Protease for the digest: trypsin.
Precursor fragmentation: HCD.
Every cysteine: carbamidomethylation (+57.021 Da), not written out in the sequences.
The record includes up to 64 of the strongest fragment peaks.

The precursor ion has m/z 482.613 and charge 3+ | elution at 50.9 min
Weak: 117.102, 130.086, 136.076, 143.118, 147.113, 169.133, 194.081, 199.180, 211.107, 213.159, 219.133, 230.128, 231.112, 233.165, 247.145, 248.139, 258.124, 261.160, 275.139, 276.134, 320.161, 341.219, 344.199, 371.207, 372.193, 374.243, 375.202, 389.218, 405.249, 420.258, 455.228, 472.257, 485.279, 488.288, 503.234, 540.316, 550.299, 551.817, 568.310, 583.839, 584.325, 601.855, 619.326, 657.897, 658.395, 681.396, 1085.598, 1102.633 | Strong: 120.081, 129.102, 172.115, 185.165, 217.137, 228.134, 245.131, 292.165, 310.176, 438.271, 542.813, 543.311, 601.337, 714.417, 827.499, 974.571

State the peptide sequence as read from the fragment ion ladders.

The precursor is at m/z 482.613, its charge is 3+, and its neutral mass is 1444.817 Da.

y series, C-terminal residue first, counted from water plus a proton (19.018):
y1 147.113: +128.095 = K
y2 310.176: +163.063 = Y
y3 438.271: +128.095 = K
y4 601.337: +163.066 = Y
y5 714.417: +113.080 = L/I
y6 827.499: +113.082 = L/I
y7 974.571: +147.072 = F
y8 1102.633: +128.062 = Q
The gap from the last y ion to the whole peptide (MH+) is 343.19, which corresponds to an unresolved gap

The b ions, taken from the N-terminus, build up from a proton (1.007):
b2 245.131: +244.124 = a gap that fits F + P, or L/I + M (order open)
b3 344.199: +99.068 = V
b4 472.257: +128.058 = Q
b5 619.326: +147.069 = F

These singly charged ions give only part of the sequence: <244.124>VQFLLYKYK. L is written for L/I.

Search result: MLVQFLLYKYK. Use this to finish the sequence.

244.124: ML, 244.125 by calculation
The peptide's calculated mass is 1444.815 Da.

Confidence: 0.99
Marked peaks:
120.081 → Imm-F
129.102 → y1-H2O
130.086 → y1-NH3
136.076 → Imm-Y
147.113 → y1
185.165 → internal-LV-CO
213.159 → internal-LV
217.137 → a2
228.134 → internal-VQ
233.165 → internal-FL-CO
245.131 → b2
248.139 → internal-QF-CO
261.160 → internal-FL
276.134 → internal-QF
292.165 → y2-H2O
310.176 → y2
341.219 → internal-LVQ
344.199 → b3
374.243 → internal-FLL
375.202 → internal-VQF
389.218 → internal-QFL
405.249 → internal-LYK
420.258 → y3-H2O
438.271 → y3
455.228 → b4-NH3
472.257 → b4
488.288 → internal-LVQF
543.311 → y8-NH3 2+
551.817 → y8 2+
568.310 → internal-LYKY
601.337 → y4
619.326 → b5
657.897 → y10 2+
714.417 → y5
827.499 → y6
974.571 → y7
1085.598 → y8-NH3
1102.633 → y8